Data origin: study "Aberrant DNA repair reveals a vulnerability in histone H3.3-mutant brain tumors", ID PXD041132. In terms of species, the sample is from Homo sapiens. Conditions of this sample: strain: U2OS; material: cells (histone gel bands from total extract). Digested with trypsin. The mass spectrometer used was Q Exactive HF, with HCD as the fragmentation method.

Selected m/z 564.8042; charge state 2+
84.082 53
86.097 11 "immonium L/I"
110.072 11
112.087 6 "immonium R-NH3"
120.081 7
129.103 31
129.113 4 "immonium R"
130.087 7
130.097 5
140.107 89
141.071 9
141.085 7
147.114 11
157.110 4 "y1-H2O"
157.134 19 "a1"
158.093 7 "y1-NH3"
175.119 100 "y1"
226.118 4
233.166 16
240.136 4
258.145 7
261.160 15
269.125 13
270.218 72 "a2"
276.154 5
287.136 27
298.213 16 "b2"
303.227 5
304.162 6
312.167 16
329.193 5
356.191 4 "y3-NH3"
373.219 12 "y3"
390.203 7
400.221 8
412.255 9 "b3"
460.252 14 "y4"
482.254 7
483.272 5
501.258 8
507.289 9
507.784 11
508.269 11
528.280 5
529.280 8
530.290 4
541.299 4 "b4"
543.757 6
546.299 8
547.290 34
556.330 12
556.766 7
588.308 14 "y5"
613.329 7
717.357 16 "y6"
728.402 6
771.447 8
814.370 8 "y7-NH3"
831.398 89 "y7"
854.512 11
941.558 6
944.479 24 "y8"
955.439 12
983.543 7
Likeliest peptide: K(+56.03)LNEQSPTR (85%); or (+56.03)-KLNEQSPTR (5%)
Positional isomers that this scan does not fully resolve.
Modifications: propionylation on K1 | Formula: C47H81N15O17 | Calculated monoisotopic mass: 1127.5935 Da | Explained intensity: 44% | Cleavages seen: 7 of 8 | Organism: Homo sapiens